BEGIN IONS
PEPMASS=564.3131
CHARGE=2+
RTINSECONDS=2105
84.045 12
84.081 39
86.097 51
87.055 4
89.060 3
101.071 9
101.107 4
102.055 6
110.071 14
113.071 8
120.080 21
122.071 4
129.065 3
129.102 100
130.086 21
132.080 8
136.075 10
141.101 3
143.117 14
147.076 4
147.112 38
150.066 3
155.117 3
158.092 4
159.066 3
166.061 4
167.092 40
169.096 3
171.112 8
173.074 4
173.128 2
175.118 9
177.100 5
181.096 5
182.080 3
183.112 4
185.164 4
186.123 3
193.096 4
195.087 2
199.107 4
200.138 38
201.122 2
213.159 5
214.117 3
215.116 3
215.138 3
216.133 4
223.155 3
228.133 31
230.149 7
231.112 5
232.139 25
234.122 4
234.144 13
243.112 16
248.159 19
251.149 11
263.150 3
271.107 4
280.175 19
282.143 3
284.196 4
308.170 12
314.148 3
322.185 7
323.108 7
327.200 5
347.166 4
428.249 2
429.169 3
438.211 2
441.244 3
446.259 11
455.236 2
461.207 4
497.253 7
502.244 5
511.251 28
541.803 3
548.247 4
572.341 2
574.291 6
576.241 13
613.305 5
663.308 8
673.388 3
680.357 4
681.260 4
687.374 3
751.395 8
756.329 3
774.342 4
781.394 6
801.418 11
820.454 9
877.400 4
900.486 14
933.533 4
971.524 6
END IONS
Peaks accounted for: 147.112 (y1+ +K), 234.144 (y2+ +S), 572.341 (y6+), 673.388 (y7+ +T), 820.454 (y8+ +F), 933.533 (y9+ +L), 195.087 (b1+ +[Carbamidomethyl]-H), 308.170 (b2+ +L), 455.236 (b3+ +F), 613.305 (b5+ +TG), 781.394 (b7+ +PA), 129.102 (y1-H2O+), 130.086 (y1-NH3+), 216.133 (y2-H2O+), 167.092 (a1+), 280.175 (a2+), 84.081 (imm(K-NH3)), 86.097 (imm(L/I)), 101.107 (imm(K)), 110.071 (imm(H)), 120.080 (imm(F))
Potential peptides:
  [Carbamidomethyl]-HLFTGPALSK, 0.80
  H[Carbamidomethyl]LFTGPALSK, 0.05
These differ only in where the modification sits.
Precursor neutral mass: 1126.612 Da

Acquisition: The sample: material: liver. The proteins were cleaved with trypsin. Ions fragmented via HCD.